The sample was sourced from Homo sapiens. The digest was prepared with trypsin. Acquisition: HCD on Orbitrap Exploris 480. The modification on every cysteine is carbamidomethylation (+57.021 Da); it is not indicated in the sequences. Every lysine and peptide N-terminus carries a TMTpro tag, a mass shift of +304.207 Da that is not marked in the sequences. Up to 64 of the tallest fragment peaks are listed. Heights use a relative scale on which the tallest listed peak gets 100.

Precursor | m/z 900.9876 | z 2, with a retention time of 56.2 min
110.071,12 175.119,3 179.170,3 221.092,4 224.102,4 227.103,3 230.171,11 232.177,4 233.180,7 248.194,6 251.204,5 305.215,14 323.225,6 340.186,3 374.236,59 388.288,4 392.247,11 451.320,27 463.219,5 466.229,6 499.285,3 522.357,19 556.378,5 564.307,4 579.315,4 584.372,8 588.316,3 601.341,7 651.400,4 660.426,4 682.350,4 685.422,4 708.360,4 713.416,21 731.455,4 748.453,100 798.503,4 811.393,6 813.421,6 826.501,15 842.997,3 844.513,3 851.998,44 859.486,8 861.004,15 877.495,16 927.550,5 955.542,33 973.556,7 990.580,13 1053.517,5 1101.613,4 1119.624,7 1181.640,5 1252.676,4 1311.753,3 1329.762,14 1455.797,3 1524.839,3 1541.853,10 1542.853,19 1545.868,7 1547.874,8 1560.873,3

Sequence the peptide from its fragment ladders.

The precursor appears at m/z 900.9876 with charge 2+; its neutral mass is 1799.961 Da.

y series, C-terminal residue first, counted from water plus a proton (19.018):
y1 451.320: +432.302 = K(+304.21)
y2 522.357: +71.037 = A
y3 651.400: +129.043 = E
y4 748.453: +97.053 = P
y5 877.495: +129.042 = E
y6 990.580: +113.085 = L/I
y7 1119.624: +129.044 = E
y9 1329.762: +210.138 = a gap that may be L/I + P (this step gives no order)
MH+ exceeds the last y ion by 471.21, corresponding to S(+79.97) with the terminal +304.21

From the N-terminus, the b series, with one proton (1.007) as its origin:
b? 682.350: +681.343 = a stretch that the mass alone does not identify
b? 811.393: +129.043 = E
b? 1053.517: +242.124 = a gap that may be E + L/I (this step gives no order)

Reading, N- to C-terminus: S[+79.9663]<210.138>ELEPEAK (unresolved stretches are given as masses). Any L could be I.

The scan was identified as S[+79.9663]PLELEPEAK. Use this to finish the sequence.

210.138 Da is PL, whose residues add up to 210.137.
Peptide mass: 1799.957 Da (calculated).

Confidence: 0.99
Fragment ions:
y1 451.320
y2 522.357
y3 651.400
y4 748.453
y5 877.495
y6 990.580
y7 1119.624
y9 1329.762
b3 682.350
b4 811.393
b6 1053.517
y5-H2O 859.486
y6-NH3 973.556
y7-H2O 1101.613
y9-H2O 1311.753
b3-H3PO4 584.372
b4-H3PO4 713.416
b5-H3PO4 826.501
b6-H3PO4 955.542
b8-H3PO4 1181.640
b9-H3PO4 1252.676
p-H3PO4++ 851.998
int(EP) 227.103
int(PLE) 340.186
tag ion 305.215